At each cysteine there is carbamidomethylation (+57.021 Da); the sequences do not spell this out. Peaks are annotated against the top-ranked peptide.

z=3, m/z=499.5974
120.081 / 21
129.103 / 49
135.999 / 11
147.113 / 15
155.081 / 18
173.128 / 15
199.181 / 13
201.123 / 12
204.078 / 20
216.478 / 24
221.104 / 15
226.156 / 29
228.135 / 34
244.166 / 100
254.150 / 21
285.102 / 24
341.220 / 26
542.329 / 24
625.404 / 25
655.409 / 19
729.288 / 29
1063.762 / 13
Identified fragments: y1+ +K = 147.113, y2+ +P = 244.166, y5+ +NLA = 542.329, y6+ +L = 655.409, b2+ +HM[Oxidation] = 285.102, b6+ = 729.288, y1-H2O+ = 129.103, y2-H2O+ = 226.156, b2-CH4SO+ = 221.104, int ILN = 341.220
Best candidate: HM[Oxidation]LSDEILNLAPK
Conf.: 99%
Could also be: nothing close
Calculated mass: 1495.7705 Da | Protein match: Bifunctional polymyxin resistance protein ArnA (arnA, B4ETL7) | Location: 86-98 | Organism: Proteus mirabilis | Order not fixed by the main ion series: H1-M2, L3-E6, N9-A11

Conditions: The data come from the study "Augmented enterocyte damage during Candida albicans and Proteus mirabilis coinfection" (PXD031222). Species listed for the study: Candida albicans and Proteus mirabilis HI4320. Sample conditions: strain: HI4320; medium: KBM cell culture medium; treatment: none (unconditioned medium); time: 5 h. Digestion was done with trypsin. What were the spectra measured on? Q Exactive HF.